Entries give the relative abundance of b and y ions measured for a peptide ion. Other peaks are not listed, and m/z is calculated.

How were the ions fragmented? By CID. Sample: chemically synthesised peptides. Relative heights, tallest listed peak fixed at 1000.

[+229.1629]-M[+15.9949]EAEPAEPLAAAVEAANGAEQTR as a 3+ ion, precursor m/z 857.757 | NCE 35
<peaks>
276.167, 100 "y2"
377.206, 100 "b1"
404.225, 200 "y3"
533.268, 600 "y4"
577.285, 200 "b3"
604.305, 300 "y5"
644.318, 200 "y13^2+"
661.326, 900 "y6"
679.837, 300 "y14^2+"
706.328, 600 "b4"
775.369, 1000 "y7"
784.905, 300 "y16^2+"
803.381, 200 "b5"
846.406, 900 "y8"
849.426, 300 "y17^2+"
874.418, 100 "b6"
884.945, 200 "y18^2+"
917.444, 300 "y9"
997.993, 200 "y20^2+"
1003.460, 800 "b7"
1033.511, 200 "y21^2+"
1046.486, 400 "y10"
1098.032, 100 "y22^2+"
1100.513, 100 "b8"
1145.555, 200 "y11"
1213.597, 200 "b9"
1284.634, 100 "b10"
1355.671, 300 "b11"
1426.708, 200 "b12"
1525.777, 100 "b13"
</peaks>

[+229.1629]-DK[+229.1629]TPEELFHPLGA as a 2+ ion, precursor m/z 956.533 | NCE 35
<peaks>
345.197, 50 "b1"
357.213, 80 "y4"
494.272, 30 "y5"
579.824, 160 "b6^2+"
636.366, 370 "b7^2+"
641.341, 30 "y6"
702.455, 40 "b2"
709.900, 910 "b8^2+"
754.425, 60 "y7"
778.430, 1000 "b9^2+"
784.438, 130 "y12^2+"
803.503, 70 "b3"
826.956, 130 "b10^2+"
883.467, 400 "y8"
900.555, 10 "b4"
912.009, 340 "b12^2+"
1029.598, 60 "b5"
1109.563, 50 "y10"
1158.641, 110 "b6"
1210.610, 20 "y11"
1271.725, 120 "b7"
1418.793, 400 "b8"
1555.852, 230 "b9"
1567.868, 30 "y12"
</peaks>

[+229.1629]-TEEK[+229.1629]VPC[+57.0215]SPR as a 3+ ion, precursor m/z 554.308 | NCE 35
<peaks>
175.119, 60 "y1"
272.172, 50 "y2"
308.647, 20 "y5^2+"
331.218, 50 "b1"
359.204, 40 "y3"
460.260, 170 "b2"
473.784, 330 "b4^2+"
519.234, 190 "y4"
523.318, 1000 "b5^2+"
536.810, 380 "y7^2+"
571.845, 30 "b6^2+"
589.303, 140 "b3"
601.332, 300 "y8^2+"
616.287, 370 "y5"
651.860, 300 "b7^2+"
665.853, 160 "y9^2+"
695.376, 260 "b8^2+"
715.356, 120 "y6"
743.902, 310 "b9^2+"
946.561, 10 "b4"
1045.629, 40 "b5"
</peaks>

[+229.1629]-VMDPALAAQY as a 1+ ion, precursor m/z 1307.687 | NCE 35
<peaks>
460.279, 60 "b2"
575.306, 1000 "b3"
672.359, 30 "b4"
733.388, 110 "y7"
743.396, 170 "b5"
856.480, 380 "b6"
927.517, 500 "b7"
979.455, 20 "y9"
998.554, 420 "b8"
1126.613, 570 "b9"
</peaks>

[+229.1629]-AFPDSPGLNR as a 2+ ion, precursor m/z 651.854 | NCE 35
<peaks>
301.207, 250 "b1"
448.276, 400 "b2"
459.267, 80 "y4"
501.754, 20 "y9^2+"
545.328, 30 "b3"
556.320, 90 "y5"
660.355, 1000 "b4"
747.387, 130 "b5"
758.379, 20 "y7"
844.440, 10 "b6"
855.432, 380 "y8"
901.462, 60 "b7"
1002.500, 170 "y9"
1014.546, 60 "b8"
1128.589, 90 "b9"
</peaks>

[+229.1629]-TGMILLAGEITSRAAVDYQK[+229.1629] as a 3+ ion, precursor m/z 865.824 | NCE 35
<peaks>
331.218, 40 "b1"
376.276, 150 "y1"
388.239, 40 "b2"
504.334, 50 "y2"
512.287, 20 "y7^2+"
519.280, 100 "b3"
590.338, 30 "y8^2+"
632.364, 130 "b4"
633.854, 70 "y9^2+"
667.398, 620 "y3"
684.378, 40 "y10^2+"
740.920, 230 "y11^2+"
745.448, 220 "b5"
782.425, 80 "y4"
786.953, 90 "b13^2+"
805.441, 50 "y12^2+"
822.471, 120 "b14^2+"
833.952, 330 "y13^2+"
857.990, 70 "b15^2+"
858.532, 40 "b6"
869.470, 20 "y14^2+"
881.493, 50 "y5"
907.524, 80 "b16^2+"
926.012, 150 "y15^2+"
929.569, 110 "b7"
952.530, 50 "y6"
965.037, 1000 "b17^2+"
982.554, 140 "y16^2+"
986.591, 70 "b8"
1023.567, 100 "y7"
1039.096, 60 "y17^2+"
1046.569, 40 "b18^2+"
1104.617, 40 "y18^2+"
1110.598, 70 "b19^2+"
1115.633, 130 "b9"
1133.127, 130 "y19^2+"
1228.717, 30 "b10"
1329.765, 10 "b11"
1416.797, 10 "b12"
1572.898, 10 "b13"
1929.068, 10 "b17"
</peaks>

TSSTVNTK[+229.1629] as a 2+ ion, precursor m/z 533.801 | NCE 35
<peaks>
189.087, 20 "b2"
345.721, 20 "y4^2+"
376.276, 320 "y1"
377.167, 100 "b4"
396.245, 20 "y5^2+"
439.761, 360 "y6^2+"
476.235, 340 "b5"
477.323, 310 "y2"
483.277, 30 "y7^2+"
590.278, 110 "b6"
591.366, 1000 "y3"
690.435, 160 "y4"
691.326, 100 "b7"
791.482, 70 "y5"
878.514, 40 "y6"
</peaks>

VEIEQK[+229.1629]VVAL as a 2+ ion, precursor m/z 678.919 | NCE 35
<peaks>
302.207, 17 "y3"
401.276, 68 "y4"
471.245, 34 "b4"
478.784, 102 "b6^2+"
528.319, 322 "b7^2+"
564.863, 136 "y8^2+"
577.853, 1000 "b8^2+"
599.304, 68 "b5"
613.371, 542 "b9^2+"
629.384, 17 "y9^2+"
758.534, 34 "y5"
886.592, 34 "y6"
956.561, 85 "b6"
1015.635, 17 "y7"
1055.630, 85 "b7"
1154.698, 17 "b8"
</peaks>

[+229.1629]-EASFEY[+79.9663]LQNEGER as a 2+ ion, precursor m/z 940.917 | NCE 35
<peaks>
304.162, 10 "y2"
359.213, 720 "b1"
361.183, 600 "y3"
366.667, 10 "y6^2+"
423.209, 20 "y7^2+"
430.250, 550 "b2"
490.226, 280 "y4"
517.282, 480 "b3"
544.724, 80 "y8^2+"
604.269, 420 "y5"
664.350, 410 "b4"
682.780, 20 "y10^2+"
732.327, 250 "y6"
793.393, 1000 "b5"
845.411, 550 "y7"
1036.423, 530 "b6"
1088.441, 650 "y8"
1149.507, 540 "b7"
1217.483, 190 "y9"
1277.565, 610 "b8"
1364.552, 510 "y10"
1391.608, 360 "b9"
1451.584, 710 "y11"
1520.651, 690 "b10"
1522.621, 610 "y12"
1577.672, 50 "b11"
1706.715, 530 "b12"
</peaks>

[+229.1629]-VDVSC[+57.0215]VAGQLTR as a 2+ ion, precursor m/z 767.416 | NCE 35
<peaks>
276.167, 10 "y2"
329.239, 190 "b1"
389.251, 20 "y3"
444.266, 1000 "b2"
517.309, 10 "y4"
543.334, 200 "b3"
574.331, 120 "y5"
630.366, 150 "b4"
645.368, 170 "y6"
744.436, 110 "y7"
790.397, 170 "b5"
889.465, 280 "b6"
904.467, 130 "y8"
960.502, 220 "b7"
991.499, 380 "y9"
1017.524, 90 "b8"
1090.567, 870 "y10"
1145.582, 180 "b9"
1205.594, 450 "y11"
1258.666, 90 "b10"
1359.714, 70 "b11"
</peaks>

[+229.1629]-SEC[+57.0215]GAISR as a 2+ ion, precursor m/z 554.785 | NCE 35
<peaks>
175.119, 200 "y1"
262.151, 70 "y2"
317.202, 160 "b1"
332.166, 40 "y6^2+"
375.235, 70 "y3"
396.687, 120 "y7^2+"
446.272, 470 "y4"
503.294, 180 "y5"
606.275, 130 "b3"
663.324, 740 "y6"
734.334, 1000 "b5"
792.367, 240 "y7"
847.418, 850 "b6"
934.450, 550 "b7"
</peaks>

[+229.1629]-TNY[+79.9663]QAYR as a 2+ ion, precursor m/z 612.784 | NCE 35
<peaks>
175.119, 350 "y1"
269.143, 60 "y4^2+"
331.218, 250 "b1"
338.182, 520 "y2"
390.657, 80 "y5^2+"
409.219, 320 "y3"
445.261, 210 "b2"
447.679, 260 "y6^2+"
537.278, 180 "y4"
688.290, 50 "b3"
780.308, 190 "y5"
816.349, 360 "b4"
887.386, 930 "b5"
894.351, 280 "y6"
1050.449, 1000 "b6"
</peaks>